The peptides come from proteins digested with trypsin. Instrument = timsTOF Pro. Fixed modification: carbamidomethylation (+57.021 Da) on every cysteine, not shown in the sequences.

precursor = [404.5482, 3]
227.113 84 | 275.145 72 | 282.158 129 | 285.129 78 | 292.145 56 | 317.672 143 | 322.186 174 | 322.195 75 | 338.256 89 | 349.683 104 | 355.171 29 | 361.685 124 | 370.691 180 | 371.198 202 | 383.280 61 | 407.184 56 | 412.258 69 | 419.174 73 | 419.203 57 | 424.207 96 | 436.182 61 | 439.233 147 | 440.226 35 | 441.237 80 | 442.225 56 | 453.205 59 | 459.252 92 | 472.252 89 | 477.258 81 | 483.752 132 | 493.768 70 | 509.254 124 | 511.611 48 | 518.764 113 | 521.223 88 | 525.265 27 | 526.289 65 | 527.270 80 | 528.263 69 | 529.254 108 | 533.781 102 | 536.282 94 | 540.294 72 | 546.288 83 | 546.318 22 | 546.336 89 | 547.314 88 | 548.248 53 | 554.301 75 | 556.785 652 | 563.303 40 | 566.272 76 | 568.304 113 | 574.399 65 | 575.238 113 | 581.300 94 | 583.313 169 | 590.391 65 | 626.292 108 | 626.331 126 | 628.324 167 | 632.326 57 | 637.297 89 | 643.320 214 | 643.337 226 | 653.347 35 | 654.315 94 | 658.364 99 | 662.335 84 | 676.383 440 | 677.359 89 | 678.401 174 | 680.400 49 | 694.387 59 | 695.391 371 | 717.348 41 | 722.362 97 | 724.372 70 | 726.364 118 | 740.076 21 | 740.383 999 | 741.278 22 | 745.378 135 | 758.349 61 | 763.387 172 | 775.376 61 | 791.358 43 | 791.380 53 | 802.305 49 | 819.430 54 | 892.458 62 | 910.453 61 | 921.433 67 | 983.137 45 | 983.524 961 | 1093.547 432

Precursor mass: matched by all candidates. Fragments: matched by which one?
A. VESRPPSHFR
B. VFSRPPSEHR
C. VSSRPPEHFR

A, sequence VESRPPSHFR.

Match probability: 99%
Annotation: 322.186 y2; 361.685 y6-H2O++; 370.691 y6++; 419.203 internal-PPSH; 440.226 y7-NH3++; 441.237 y3-H2O; 442.225 y3-NH3; 459.252 y3; 472.252 b4; 483.752 y8-NH3++; 528.263 y4-H2O; 529.254 y4-NH3; 546.288 y4; 556.785 y9++; 566.272 internal-PPSHF; 626.292 y5-NH3; 643.337 y5; 722.362 y6-H2O; 740.383 y6; 983.524 y8